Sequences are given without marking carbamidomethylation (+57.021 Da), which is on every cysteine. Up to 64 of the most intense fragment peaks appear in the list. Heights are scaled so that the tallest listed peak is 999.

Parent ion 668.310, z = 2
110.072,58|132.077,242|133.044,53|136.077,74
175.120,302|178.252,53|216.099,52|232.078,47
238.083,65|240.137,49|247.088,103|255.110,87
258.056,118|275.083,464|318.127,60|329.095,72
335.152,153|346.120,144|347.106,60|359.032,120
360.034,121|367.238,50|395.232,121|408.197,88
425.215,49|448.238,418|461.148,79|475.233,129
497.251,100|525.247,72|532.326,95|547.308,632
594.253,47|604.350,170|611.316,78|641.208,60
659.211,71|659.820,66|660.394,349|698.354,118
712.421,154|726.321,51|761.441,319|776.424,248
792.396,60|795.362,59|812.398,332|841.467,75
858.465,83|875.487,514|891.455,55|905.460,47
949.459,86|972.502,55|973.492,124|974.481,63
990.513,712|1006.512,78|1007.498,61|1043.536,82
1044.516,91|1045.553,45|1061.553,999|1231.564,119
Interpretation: NCADNTIVLCR
Reliability: 99%
Modifications: only the fixed ones
Molecular formula: C52H90N18O19S2
Theoretical neutral mass: 1334.6071 Da
Intensity explained: 63%
Cleavages seen: 9 of 10
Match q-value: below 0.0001
Protein: Nematode Specific Peptide family (nsph-3.2, Q17633)
Protein positions: 351-361
Protein's organism: Caenorhabditis elegans
Precursor neutral mass: 1334.605 Da
Residues whose order the peaks leave open: N1-C2
Labelled peaks: 1061.553 (y9), 990.513 (y8), 547.308 (y4), 875.487 (y7), 275.083 (b2), 448.238 (y3), 660.394 (y5), 761.441 (y6), 175.120 (y1), 335.152 (y2), 346.120 (b3), 973.492 (y8-NH3), 258.056 (b2-NH3), 247.088 (a2), 1044.516 (y9-NH3), 858.465 (y7-NH3), 1043.536 (y9-H2O), 461.148 (b4), 329.095 (b3-NH3), 659.211 (b6-NH3), 347.106 (internal CAD), 318.127 (a3), 972.502 (y8-H2O), 133.044 (C(cam) immonium), 216.099 (internal NT), 232.078 (internal CA)

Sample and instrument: The sample under study is from Caenorhabditis elegans. Conditions of this sample: material: whole body; genotype: wild type; treatment: Pseudomonas lurida MYb11; time: 12 h post L4 (young adult); medium: peptone-free medium plates. Proteolytic enzyme: trypsin. The peptide ions were fragmented by HCD; the mass spectrometer was Orbitrap Fusion Lumos.